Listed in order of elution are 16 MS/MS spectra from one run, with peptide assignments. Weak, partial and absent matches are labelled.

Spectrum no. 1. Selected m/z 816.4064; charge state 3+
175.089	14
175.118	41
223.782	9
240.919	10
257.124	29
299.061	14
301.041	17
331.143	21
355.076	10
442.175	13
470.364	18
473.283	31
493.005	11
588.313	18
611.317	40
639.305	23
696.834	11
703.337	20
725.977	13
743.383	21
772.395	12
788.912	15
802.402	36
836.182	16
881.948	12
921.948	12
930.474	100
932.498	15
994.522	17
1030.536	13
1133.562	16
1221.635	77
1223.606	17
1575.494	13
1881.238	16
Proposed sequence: MAQGAKPGEGGQLPGHKVDDNIAR with an M+1 precursor
Posterior probability: 0.85
Alternatives: MAQ(deam)GAKPGEGGQLPGHKVDDNIAR, probability 0.05
The 1 Da shift has two readings: isotope or deamidation.
Cleavages seen: 12 of 23
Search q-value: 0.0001
Protein: Glutamate synthase [NADPH] large chain (gltB, A0A0K2GHL8)
Matched peaks (first sequence): 175.089 a2, 175.118 y1, 257.124 int AQG, 331.143 b3, 442.175 b5-NH3, 473.283 y4, 588.313 y5, 611.317 y11^2+, 703.337 y6, 772.395 y23^3+, 788.912 y15^2+, 802.402 y7, 881.948 y17^2+, 921.948 y18-NH3^2+, 930.474 y18^2+, 994.522 y19^2+, 1221.635 y11

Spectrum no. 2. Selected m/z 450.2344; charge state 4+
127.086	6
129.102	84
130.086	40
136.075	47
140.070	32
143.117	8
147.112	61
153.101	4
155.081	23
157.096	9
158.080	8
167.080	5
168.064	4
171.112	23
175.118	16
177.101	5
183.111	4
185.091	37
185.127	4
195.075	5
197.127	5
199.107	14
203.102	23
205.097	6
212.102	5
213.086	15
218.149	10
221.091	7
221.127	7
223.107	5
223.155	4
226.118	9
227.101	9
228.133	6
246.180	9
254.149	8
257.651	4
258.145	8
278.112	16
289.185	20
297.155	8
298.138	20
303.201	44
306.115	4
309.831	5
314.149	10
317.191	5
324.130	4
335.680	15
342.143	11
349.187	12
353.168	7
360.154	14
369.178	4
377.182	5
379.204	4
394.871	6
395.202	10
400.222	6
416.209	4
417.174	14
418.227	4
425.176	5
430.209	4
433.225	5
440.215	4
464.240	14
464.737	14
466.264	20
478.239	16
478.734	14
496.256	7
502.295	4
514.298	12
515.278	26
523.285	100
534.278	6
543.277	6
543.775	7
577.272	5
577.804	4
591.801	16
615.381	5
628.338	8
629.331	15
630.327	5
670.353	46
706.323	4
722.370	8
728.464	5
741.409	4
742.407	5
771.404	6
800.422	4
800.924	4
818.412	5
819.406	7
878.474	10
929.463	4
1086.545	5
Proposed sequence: TPGVGEHQLHINPQ(deam)AAK
Posterior probability: 0.45
Alternatives: TPGVGEHQ(deam)LHINPQAAK, probability 0.35; TPGVGEHQLHIN(deam)PQAAK, probability 0.20
Positional isomers that this scan does not fully resolve.
Matched peaks (first sequence): 129.102 y1-H2O, 130.086 y1-NH3, 147.112 y1, 171.112 a2, 199.107 b2, 218.149 y2, 228.133 a3, 258.145 y5^2+, 289.185 y3, 418.227 y4, 515.278 y5, 629.331 y6, 722.370 y13^2+, 742.407 y7, 800.422 y15^2+, 800.924 y15^2+ iso1

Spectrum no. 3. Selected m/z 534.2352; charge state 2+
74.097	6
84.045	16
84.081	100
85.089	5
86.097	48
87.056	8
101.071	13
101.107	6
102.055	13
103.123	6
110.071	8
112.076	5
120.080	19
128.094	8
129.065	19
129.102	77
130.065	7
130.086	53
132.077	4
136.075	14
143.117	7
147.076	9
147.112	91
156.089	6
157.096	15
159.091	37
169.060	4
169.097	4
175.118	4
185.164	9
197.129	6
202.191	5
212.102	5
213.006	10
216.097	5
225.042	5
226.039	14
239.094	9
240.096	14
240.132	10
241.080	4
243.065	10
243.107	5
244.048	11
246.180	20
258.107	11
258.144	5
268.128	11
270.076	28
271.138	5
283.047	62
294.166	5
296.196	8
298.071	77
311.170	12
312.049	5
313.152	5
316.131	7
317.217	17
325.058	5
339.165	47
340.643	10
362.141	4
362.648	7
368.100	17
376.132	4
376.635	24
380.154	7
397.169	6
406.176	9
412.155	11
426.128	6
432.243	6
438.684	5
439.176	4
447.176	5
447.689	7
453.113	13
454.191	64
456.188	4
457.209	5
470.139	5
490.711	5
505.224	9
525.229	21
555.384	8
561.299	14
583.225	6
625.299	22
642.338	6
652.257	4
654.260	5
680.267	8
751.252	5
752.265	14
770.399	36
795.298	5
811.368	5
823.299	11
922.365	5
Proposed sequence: GVNQLADAVK, carrying an iron(III) ion in place of three protons (+52.911 Da) at an undetermined site
Posterior probability: 0.90
Protein: Chaperonin GroEL (groEL, A0A0K2G9S5)
Matched peaks: 84.045 Q-NH3 immonium, 84.081 K-NH3 immonium, 86.097 L/I immonium, 87.056 N immonium, 101.071 Q immonium, 101.107 K immonium, 129.102 a2, 130.086 y1-NH3, 147.112 y1, 157.096 b2, 246.180 y2, 271.138 b3, 317.217 y3, 456.188 y8^2+, 525.229 precursor-H2O^2+, 751.252 b7

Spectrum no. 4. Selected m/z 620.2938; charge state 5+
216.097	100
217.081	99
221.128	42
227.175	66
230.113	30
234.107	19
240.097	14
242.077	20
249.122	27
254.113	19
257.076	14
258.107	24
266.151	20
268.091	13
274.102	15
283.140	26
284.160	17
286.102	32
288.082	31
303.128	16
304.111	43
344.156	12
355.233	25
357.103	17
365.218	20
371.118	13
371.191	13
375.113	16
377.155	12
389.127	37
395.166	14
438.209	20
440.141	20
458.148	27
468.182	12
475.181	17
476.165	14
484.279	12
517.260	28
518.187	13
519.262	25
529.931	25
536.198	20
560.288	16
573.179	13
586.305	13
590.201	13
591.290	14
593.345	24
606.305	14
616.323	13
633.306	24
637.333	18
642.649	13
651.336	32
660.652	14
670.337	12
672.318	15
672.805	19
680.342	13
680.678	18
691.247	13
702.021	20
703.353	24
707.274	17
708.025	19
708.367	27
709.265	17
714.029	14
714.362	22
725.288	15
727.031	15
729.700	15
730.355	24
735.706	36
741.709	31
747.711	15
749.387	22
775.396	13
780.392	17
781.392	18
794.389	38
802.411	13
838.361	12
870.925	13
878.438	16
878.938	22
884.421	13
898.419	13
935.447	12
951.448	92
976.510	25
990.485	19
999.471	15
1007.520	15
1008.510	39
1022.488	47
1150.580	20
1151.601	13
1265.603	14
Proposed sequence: LIQEHGASDAKN(deam)GHKPAPVSTTFTDGDSQS with an M+1 precursor
Posterior probability: 0.90
Cleavages seen: 17 of 29
Protein: Uncharacterized protein (NITMOv2_4574, A0A0K2GK18)
Matched peaks: 216.097 y2-H2O, 217.081 y2-NH3, 227.175 b2, 234.107 y2, 266.151 int PAP, 274.102 int ASD, 284.160 int PVS, 288.082 int DGD, 303.128 y3-H2O, 304.111 y3-NH3, 355.233 b3, 365.218 int PAPV, 371.191 int IQE, 375.113 int DGDS, 377.155 int QEH-H2O, 389.127 int TDGD, 395.166 int QEH, 438.209 int KN(deam)GH, 475.181 y5-H2O, 476.165 y5-NH3, 484.279 b4, 529.931 b15^3+, 590.201 y6-H2O, 633.306 b12^2+, 651.336 b19^3+, 680.342 b20^3+, 680.678 b20^3+ iso1, 691.247 y7-H2O, 709.265 y7, 714.029 b21^3+, 714.362 b21^3+ iso1, 730.355 b14^2+, 747.711 b22^3+, 749.387 b7, 794.389 b15^2+, 878.438 b17^2+, 878.938 b17^2+ iso1, 951.448 b9, 1022.488 b10, 1150.580 b11, 1265.603 b12

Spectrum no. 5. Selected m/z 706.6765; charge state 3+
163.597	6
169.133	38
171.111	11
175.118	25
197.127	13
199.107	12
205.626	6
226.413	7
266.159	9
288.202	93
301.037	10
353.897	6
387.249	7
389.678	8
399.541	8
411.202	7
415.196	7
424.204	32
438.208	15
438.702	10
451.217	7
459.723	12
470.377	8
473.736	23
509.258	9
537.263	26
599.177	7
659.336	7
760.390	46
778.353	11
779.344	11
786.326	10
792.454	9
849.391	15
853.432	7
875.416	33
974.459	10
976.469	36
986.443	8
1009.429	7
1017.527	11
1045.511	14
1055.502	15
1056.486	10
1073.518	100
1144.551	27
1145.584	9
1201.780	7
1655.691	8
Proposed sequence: H(ox)KEGYFPVAPTDTQQDIR
Posterior probability: 0.40
Matched peaks: 169.133 int PV-CO, 171.111 int VA, 175.118 y1, 197.127 int PV, 199.107 int PT, 288.202 y2, 389.678 b6^2+, 411.202 b3, 438.208 b7^2+, 537.263 y9^2+, 659.336 y5, 760.390 y6, 778.353 b6, 849.391 b15-H2O^2+, 875.416 b7, 974.459 b8, 976.469 y8, 1045.511 b9, 1055.502 y9-H2O, 1056.486 y9-NH3, 1073.518 y9, 1144.551 y10

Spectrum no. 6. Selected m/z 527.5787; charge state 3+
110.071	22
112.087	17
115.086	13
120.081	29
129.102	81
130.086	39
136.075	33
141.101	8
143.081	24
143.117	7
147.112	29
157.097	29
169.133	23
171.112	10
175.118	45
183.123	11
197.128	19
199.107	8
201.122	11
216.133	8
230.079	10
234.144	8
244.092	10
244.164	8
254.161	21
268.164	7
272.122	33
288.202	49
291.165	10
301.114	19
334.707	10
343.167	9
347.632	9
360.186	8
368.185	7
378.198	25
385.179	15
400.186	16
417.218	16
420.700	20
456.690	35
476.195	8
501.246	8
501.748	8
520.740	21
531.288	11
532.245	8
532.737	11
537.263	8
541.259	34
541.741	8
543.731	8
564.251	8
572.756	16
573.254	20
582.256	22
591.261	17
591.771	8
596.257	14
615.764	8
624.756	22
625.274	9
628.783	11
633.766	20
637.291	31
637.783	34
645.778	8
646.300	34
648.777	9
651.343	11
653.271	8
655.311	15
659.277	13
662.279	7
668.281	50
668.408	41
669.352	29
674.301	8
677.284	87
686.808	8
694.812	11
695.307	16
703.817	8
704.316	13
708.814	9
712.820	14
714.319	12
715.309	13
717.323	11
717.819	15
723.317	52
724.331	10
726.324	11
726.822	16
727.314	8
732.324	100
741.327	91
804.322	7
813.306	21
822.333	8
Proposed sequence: VGDQVLFDKYSGSK, carrying a calcium ion in place of two protons (+37.947 Da) at an undetermined site
Posterior probability: 0.90
Protein: Co-chaperonin GroES (groS, A0A0K2GAU8)
Matched peaks: 120.081 F immonium, 129.102 a2, 130.086 y1-NH3, 136.075 Y immonium, 147.112 y1, 157.097 b2, 216.133 y2-H2O, 234.144 y2, 244.092 int DQ, 272.122 b3, 291.165 y3, 301.114 int GDQ, 360.186 y4-H2O, 378.198 y4, 400.186 b4, 476.195 y8-H2O^2+, 520.740 b9^2+, 532.737 y9-H2O^2+, 541.259 y5, 541.741 y9^2+, 645.778 b11^2+, 646.300 y11-H2O^2+, 651.343 y6-H2O, 655.311 y11^2+, 669.352 y6, 674.301 b12^2+, 703.817 y12-H2O^2+, 704.316 y12-NH3^2+, 708.814 b13-H2O^2+, 712.820 y12^2+, 717.819 b13^2+, 732.324 y13-H2O^2+, 741.327 y13^2+, 804.322 y7-H2O, 822.333 y7

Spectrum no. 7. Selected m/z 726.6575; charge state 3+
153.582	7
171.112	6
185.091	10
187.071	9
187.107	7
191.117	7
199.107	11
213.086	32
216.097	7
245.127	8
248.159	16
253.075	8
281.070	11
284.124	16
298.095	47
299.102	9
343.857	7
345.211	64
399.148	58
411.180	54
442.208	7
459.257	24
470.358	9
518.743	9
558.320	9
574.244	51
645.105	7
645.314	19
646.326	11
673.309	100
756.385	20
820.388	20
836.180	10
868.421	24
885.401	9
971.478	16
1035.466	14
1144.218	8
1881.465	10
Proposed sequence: C(cam)HLYVPDADASQM(ox)DVNPTK with an M+1 precursor
Posterior probability: 0.99
Cleavages seen: 11 of 18
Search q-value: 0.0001
Protein: Metallo-beta-lactamase domain-containing protein (NITMOv2_1319, A0A0K2GAX6)
Matched peaks: 171.112 int PT-CO, 185.091 int PD-CO, 187.071 int DA, 199.107 int PT, 213.086 int PD, 216.097 int SQ, 248.159 y2, 284.124 int PDA, 298.095 b2, 345.211 y3, 399.148 int PDAD, 411.180 b3, 459.257 y4, 558.320 y5, 574.244 b4, 645.314 a5, 673.309 b5, 756.385 y7-CH4SO, 820.388 y7, 885.401 b7, 971.478 y9-CH4SO, 1035.466 y9

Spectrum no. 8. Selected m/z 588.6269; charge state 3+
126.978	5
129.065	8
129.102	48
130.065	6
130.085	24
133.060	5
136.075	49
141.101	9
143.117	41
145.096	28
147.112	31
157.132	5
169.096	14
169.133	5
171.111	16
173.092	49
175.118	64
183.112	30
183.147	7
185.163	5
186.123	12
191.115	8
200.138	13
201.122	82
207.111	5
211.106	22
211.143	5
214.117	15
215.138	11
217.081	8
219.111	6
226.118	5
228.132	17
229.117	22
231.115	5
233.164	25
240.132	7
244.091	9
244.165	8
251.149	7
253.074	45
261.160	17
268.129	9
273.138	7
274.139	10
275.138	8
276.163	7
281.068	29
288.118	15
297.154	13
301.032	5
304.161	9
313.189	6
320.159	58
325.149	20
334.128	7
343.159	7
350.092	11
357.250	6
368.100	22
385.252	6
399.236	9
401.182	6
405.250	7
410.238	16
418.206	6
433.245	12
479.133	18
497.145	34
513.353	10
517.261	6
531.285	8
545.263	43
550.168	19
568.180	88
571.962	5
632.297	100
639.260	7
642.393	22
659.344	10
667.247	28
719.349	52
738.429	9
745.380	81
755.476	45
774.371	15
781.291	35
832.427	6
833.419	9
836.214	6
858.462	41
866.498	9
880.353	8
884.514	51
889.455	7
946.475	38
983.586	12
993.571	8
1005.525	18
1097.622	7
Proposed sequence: C(pyrocam)HSEAVNVELERPLK
Posterior probability: 0.75
Matched peaks: 129.102 y1-H2O, 130.085 y1-NH3, 147.112 y1, 253.074 a2, 281.068 b2, 288.118 int SEA, 313.189 y5-NH3^2+, 325.149 int NVE-H2O, 334.128 b6^2+, 343.159 int NVE, 350.092 b3-H2O, 357.250 y3, 368.100 b3, 399.236 int LER, 479.133 b4-H2O, 497.145 b4, 513.353 y4, 550.168 b5-H2O, 568.180 b5, 642.393 y5, 667.247 b6, 755.476 y6, 781.291 b7, 866.498 y7-H2O, 880.353 b8, 884.514 y7, 983.586 y8, 1097.622 y9

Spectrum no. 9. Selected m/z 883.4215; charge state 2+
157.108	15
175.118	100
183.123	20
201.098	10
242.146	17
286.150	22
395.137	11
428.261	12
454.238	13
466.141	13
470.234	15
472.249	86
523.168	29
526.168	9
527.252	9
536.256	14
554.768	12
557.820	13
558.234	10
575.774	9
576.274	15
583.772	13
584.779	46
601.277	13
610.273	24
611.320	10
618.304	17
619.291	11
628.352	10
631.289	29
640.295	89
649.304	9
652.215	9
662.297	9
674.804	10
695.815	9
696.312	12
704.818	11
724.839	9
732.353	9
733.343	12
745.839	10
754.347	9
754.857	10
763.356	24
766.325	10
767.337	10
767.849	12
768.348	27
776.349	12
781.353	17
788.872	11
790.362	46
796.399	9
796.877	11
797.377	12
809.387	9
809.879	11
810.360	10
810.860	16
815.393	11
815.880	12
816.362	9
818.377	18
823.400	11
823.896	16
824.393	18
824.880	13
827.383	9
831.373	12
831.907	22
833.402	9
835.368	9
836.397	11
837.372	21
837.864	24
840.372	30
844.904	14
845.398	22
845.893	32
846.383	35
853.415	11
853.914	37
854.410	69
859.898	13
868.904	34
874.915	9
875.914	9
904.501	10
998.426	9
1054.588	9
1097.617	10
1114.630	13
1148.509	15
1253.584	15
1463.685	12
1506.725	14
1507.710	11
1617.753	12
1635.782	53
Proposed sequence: IQVEEPIYIRPAER and an iron(III) ion in place of three protons (+52.911 Da), position not fixed by the fragments
Posterior probability: 0.90
Matched peaks: 157.108 y1-H2O, 175.118 y1, 242.146 b2, 286.150 y2-H2O, 454.238 y4-H2O, 472.249 y4, 523.168 b4, 557.820 y9^2+, 611.320 y5-NH3, 628.352 y5, 652.215 b5, 704.818 y11-NH3^2+, 754.347 y12-NH3^2+, 818.377 y13-NH3^2+, 874.915 precursor-NH3^2+, 904.501 y7, 1097.617 y9-NH3, 1114.630 y9

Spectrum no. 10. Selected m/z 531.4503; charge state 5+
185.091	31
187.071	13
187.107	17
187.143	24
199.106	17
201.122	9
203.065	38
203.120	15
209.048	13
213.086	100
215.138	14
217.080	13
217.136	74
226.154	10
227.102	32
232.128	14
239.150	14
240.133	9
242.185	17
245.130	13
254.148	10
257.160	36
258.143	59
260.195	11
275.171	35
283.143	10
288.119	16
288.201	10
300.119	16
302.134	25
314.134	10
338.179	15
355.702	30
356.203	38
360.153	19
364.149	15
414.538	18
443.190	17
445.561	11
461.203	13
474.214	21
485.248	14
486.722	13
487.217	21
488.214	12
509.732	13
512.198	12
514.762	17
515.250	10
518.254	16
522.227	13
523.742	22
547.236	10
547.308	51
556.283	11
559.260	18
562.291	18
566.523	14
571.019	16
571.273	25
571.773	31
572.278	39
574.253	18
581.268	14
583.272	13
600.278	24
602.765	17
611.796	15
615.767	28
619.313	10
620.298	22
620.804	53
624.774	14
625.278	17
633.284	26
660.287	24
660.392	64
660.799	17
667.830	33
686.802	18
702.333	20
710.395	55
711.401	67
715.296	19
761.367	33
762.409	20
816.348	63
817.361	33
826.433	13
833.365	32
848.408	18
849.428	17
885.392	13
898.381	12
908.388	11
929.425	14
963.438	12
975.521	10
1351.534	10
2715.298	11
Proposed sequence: SDVAPEIKPGDTAPDFTLKDQDQK, carrying a calcium ion in place of two protons (+37.947 Da) at an undetermined site
Posterior probability: 0.40
Matched peaks: 203.065 b2, 257.160 y2-H2O, 258.143 y2-NH3, 275.171 y2, 302.134 b3, 445.561 y11^3+, 518.254 y4, 574.253 b11^2+, 615.767 b12-H2O^2+, 619.313 y10^2+, 624.774 b12^2+, 625.278 b12^2+ iso1, 633.284 y5, 660.287 b13^2+, 667.830 y11^2+, 761.367 y6, 975.521 y8

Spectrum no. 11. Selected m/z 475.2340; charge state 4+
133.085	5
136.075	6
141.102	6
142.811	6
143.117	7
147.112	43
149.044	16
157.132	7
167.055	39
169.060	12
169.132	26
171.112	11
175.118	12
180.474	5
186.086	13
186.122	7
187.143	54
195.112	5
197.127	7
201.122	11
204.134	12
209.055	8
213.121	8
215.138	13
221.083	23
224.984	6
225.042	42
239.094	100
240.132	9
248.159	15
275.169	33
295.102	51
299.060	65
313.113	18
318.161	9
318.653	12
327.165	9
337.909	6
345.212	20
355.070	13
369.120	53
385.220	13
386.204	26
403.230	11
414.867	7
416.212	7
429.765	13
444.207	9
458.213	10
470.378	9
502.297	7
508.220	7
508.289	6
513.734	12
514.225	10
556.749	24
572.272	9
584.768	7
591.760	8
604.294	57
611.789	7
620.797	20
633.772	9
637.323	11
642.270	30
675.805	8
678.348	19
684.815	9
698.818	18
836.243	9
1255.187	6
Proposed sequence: TLKEGEPVEFDIVQGAK and a calcium ion in place of two protons (+37.947 Da), position not fixed by the fragments
Posterior probability: 0.90
Protein: DNA-binding transcriptional repressor (cspE, A0A0K2GBE9)
Matched peaks: 147.112 y1, 187.143 a2, 197.127 b2-H2O, 201.122 y2-NH3, 215.138 b2, 275.169 y3, 385.220 y4-H2O, 386.204 y4-NH3, 403.230 y4, 444.207 int KEGE, 458.213 y8^2+, 502.297 y5, 513.734 y9-H2O^2+, 514.225 y9-NH3^2+, 572.272 y10^2+, 611.789 y11-H2O^2+, 620.797 y11^2+, 633.772 b11-NH3^2+, 642.270 b11^2+, 698.818 b12^2+

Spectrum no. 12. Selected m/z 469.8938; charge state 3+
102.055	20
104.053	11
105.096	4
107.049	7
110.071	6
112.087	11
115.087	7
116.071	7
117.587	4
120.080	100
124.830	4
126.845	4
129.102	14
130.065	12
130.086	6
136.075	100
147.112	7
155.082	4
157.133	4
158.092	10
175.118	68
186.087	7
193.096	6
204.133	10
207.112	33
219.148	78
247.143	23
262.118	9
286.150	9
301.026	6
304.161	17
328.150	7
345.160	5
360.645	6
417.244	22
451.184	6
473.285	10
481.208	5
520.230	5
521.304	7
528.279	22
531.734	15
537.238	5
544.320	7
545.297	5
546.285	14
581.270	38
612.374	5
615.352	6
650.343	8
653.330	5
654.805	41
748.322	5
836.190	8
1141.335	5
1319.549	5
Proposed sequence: VFVTYTEELER, carrying a sodium ion in place of a proton (+21.982 Da) at an undetermined site
Posterior probability: 0.90
Protein: Co-chaperonin GroES (groS, A0A0K2GAU8)
Matched peaks: 102.055 E immonium, 112.087 R-NH3 immonium, 120.080 F immonium, 136.075 Y immonium, 158.092 y1-NH3, 175.118 y1, 219.148 a2, 247.143 b2, 286.150 y2-H2O, 304.161 y2, 417.244 y3, 481.208 y7^2+, 528.279 y4-H2O, 531.734 y8^2+, 546.285 y4, 581.270 y9^2+, 654.805 y10^2+

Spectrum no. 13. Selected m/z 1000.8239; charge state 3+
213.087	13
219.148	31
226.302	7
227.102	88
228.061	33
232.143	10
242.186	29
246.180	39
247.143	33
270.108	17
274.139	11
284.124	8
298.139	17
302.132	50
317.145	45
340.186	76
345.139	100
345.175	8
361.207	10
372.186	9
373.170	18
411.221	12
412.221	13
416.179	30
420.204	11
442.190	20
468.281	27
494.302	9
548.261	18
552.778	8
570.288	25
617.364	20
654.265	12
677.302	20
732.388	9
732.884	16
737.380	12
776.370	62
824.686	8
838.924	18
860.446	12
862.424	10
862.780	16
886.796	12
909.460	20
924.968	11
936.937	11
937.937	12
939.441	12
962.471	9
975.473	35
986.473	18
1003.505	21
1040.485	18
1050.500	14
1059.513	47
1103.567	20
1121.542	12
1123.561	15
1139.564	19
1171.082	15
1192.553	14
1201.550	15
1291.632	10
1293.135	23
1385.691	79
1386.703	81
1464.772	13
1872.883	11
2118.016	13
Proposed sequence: (carb)-SDVAPEIKPGDTAPDFTLKDQDQKDVK
Posterior probability: 0.80
Matched peaks: 228.061 b2-H2O, 246.180 y2, 270.108 int PGD, 284.124 int APD, 298.139 int APE, 317.145 a3, 340.186 int PEI, 345.139 b3, 361.207 y3, 372.186 int KDQ, 411.221 int APEI, 416.179 b4, 442.190 int PGDTA, 468.281 int PEIK, 617.364 y5, 732.388 y6, 732.884 y12^2+, 838.924 y14^2+, 860.446 y7, 924.968 y16^2+, 975.473 y8, 1050.500 y19-H2O^2+, 1059.513 y19^2+, 1103.567 y9, 1123.561 y20^2+, 1192.553 b22^2+, 1293.135 y23^2+, 1464.772 y12, 2118.016 y19

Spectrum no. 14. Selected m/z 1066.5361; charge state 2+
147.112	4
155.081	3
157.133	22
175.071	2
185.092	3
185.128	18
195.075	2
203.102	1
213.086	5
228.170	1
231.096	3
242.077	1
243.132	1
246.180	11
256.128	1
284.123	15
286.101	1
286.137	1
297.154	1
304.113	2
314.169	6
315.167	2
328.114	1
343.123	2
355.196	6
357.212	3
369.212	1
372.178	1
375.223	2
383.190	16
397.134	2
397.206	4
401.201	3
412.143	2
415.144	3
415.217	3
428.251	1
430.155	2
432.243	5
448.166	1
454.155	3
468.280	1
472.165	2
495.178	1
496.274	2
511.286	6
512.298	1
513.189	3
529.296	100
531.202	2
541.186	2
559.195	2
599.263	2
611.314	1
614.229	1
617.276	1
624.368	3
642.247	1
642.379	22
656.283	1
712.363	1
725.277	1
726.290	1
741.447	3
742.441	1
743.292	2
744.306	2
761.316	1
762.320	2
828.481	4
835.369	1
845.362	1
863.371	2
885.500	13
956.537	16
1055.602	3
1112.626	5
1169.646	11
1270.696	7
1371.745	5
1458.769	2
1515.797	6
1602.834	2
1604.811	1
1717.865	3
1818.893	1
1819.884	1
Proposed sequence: AIETN(deam)SGSTTGGVAGSVLPGEVK
Posterior probability: 0.99
Cleavages seen: 21 of 22
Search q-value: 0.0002
Protein: Uncharacterized protein (NITMOv2_1768, A0A0K2GB67)
Matched peaks: 147.112 y1, 155.081 int PG, 157.133 a2, 185.092 int TT-H2O, 185.128 b2, 203.102 int TT, 213.086 int ET-H2O, 228.170 y2-H2O, 231.096 int ET, 243.132 int IE, 246.180 y2, 284.123 int PGE, 286.101 int TN(deam)S-H2O, 286.137 int GEV, 304.113 int TN(deam)S, 314.169 b3, 315.167 int TGGV, 357.212 y3-H2O, 375.223 y3, 383.190 int PGEV, 397.206 b4-H2O, 415.217 b4, 432.243 y4, 511.286 y5-H2O, 529.296 y5, 599.263 b6-H2O, 617.276 b6, 624.368 y6-H2O, 642.379 y6, 656.283 b7-H2O, 741.447 y7, 744.306 b8-NH3, 828.481 y8, 885.500 y9, 956.537 y10, 1055.602 y11, 1112.626 y12, 1169.646 y13, 1270.696 y14, 1371.745 y15, 1458.769 y16, 1515.797 y17, 1602.834 y18, 1717.865 y19, 1818.893 y20, 1819.884 y20 iso1

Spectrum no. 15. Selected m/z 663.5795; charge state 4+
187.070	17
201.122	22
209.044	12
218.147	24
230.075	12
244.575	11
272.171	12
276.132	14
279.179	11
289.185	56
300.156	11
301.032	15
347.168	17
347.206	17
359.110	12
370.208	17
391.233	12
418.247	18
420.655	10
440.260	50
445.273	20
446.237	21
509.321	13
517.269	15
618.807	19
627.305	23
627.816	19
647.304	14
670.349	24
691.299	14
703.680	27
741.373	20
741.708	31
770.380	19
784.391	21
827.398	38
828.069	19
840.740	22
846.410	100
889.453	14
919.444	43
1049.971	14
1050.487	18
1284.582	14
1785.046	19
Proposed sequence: IGEEIGELRDAVDQSRPDTEPPAR with an M+1 precursor
Posterior probability: 0.90
Cleavages seen: 7 of 23
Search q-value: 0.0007
Protein: Nucleoside triphosphate pyrophosphohydrolase (mazG, A0A0K2G994)
Matched peaks: 300.156 b3, 440.260 y4, 618.807 y11-NH3^2+, 670.349 y6, 703.680 y19^3+, 741.373 y20^3+, 741.708 y20^3+ iso1, 784.391 y21^3+, 827.398 y15^2+, 846.410 y23^3+

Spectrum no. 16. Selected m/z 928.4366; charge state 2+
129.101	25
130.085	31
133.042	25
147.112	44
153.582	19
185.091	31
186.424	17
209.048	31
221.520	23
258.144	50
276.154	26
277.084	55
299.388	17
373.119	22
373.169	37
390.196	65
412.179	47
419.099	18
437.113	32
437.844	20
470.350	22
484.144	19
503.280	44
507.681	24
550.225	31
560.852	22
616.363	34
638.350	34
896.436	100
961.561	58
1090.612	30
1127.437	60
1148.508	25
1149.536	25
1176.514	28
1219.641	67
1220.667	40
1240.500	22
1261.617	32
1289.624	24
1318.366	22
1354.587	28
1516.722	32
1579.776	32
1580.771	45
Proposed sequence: M(ox)EC(cam)SLEEPLILINEK, carrying a sodium ion in place of a proton (+21.982 Da) at an undetermined site
Posterior probability: 0.90
Protein: Chaperonin GroEL (groEL, A0A0K2G9S5)
Matched peaks: 129.101 y1-H2O, 130.085 y1-NH3, 133.042 C(cam) immonium, 147.112 y1, 258.144 y2-H2O, 276.154 y2, 277.084 b2, 373.169 y3-NH3, 390.196 y3, 419.099 b3-H2O, 437.113 b3, 503.280 y4, 616.363 y5, 896.436 precursor-CH4SO^2+, 1090.612 y9, 1127.437 b9, 1176.514 b10-CH4SO, 1219.641 y10, 1240.500 b10, 1516.722 b13-CH4SO, 1579.776 y13, 1580.771 y13 iso1

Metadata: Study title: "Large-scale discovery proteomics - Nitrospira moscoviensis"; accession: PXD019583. In terms of species, the sample is from Nitrospira moscoviensis. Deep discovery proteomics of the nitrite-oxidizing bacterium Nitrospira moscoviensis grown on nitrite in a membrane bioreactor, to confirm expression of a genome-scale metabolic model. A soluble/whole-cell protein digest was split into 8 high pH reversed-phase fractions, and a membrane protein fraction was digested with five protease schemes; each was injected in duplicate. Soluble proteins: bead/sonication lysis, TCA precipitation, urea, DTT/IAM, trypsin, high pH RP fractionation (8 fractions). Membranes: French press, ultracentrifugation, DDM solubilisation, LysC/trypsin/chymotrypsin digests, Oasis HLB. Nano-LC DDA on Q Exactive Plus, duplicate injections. Recorded for this sample: run type: fraction series; strain: M-1; genome: NZ_CP011801.1; material: cells; medium: NOB mineral salts medium with nitrite; setting: membrane bioreactor, steady state; extract: soluble protein fraction, high pH reversed-phase fractionated; fraction: high pH fraction 3. The proteins were cleaved with trypsin.